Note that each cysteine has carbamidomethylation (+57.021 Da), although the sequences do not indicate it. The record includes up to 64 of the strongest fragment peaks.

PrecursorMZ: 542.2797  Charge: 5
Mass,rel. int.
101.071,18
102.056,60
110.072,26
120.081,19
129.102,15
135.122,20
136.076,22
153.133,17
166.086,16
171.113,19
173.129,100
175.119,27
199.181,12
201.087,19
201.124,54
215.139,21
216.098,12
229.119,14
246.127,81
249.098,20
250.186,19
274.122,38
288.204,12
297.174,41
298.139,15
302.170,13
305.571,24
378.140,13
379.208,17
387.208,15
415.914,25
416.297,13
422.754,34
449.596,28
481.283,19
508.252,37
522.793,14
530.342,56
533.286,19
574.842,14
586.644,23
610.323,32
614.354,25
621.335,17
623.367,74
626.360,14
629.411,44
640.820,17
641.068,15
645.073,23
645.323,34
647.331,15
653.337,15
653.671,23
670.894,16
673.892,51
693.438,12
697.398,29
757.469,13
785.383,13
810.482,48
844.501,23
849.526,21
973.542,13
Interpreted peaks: 101.071 = Imm-Q; 102.056 = Imm-E; 110.072 = Imm-H; 175.119 = y1; 288.204 = y2; 379.208 = b3; 416.297 = y3; 422.754 = y7^2; 508.252 = b4; 522.793 = y9^2; 530.342 = y4; 586.644 = y15^3; 610.323 = y16^3; 621.335 = b5; 629.411 = y5; 653.337 = y17^3; 653.671 = y17^3 M+1; 757.469 = y6; 844.501 = y7; 973.542 = y8
Match: IQHELEEAEERADIAESQVNKLR [50%] / LQHELEEAEERADIAESQVNKLR [50%]
Observed mass: 2706.362 Da

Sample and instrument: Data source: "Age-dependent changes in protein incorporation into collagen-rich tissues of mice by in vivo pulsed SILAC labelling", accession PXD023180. The sample was taken from Mus musculus. Experimental condition: treatment: pulsed SILAC heavy lysine diet. Cleavage enzyme: trypsin. The fragments were produced by HCD.